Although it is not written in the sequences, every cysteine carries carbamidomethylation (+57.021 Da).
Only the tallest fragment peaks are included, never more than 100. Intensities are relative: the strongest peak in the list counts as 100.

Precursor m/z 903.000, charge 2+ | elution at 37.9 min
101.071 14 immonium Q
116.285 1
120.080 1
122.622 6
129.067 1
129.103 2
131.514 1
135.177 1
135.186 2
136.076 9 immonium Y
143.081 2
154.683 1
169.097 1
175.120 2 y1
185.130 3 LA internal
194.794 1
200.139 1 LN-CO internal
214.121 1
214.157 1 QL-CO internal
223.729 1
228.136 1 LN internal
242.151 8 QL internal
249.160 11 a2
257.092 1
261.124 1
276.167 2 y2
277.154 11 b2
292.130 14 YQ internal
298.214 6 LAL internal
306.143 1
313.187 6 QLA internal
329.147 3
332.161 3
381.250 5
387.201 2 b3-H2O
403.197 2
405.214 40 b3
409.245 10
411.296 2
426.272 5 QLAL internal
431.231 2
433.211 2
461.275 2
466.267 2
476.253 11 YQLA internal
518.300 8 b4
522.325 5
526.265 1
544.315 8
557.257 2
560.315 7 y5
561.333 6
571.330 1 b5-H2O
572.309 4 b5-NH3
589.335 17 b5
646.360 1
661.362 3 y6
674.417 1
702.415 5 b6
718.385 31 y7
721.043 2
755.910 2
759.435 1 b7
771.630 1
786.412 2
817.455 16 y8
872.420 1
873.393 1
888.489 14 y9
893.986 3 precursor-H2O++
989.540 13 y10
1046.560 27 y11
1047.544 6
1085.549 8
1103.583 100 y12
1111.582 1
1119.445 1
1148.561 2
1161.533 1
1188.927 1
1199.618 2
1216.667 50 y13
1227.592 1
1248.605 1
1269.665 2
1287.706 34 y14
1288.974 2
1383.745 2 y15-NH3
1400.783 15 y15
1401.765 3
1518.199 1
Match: LYQLALGGTAVGTGLNTR
Posterior probability: 0.99
Molecular formula: C79H133N23O25; Share of listed intensity explained: 80%; From protein: fumarate hydratase (ANN_22190, A0ABQ8S7I9); Residues: 281-298; Organism: Periplaneta americana; Neutral mass: 1803.985 Da; Residues the ladder does not order: L1-Y2, G14-N16

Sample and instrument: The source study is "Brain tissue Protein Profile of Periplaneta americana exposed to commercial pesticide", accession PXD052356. Source organism: Periplaneta americana. Recorded for this sample: material: brain tissue; treatment: commercial pesticide (Laxman Rekha). Cleaved with trypsin. Instrument: Q Exactive, HCD.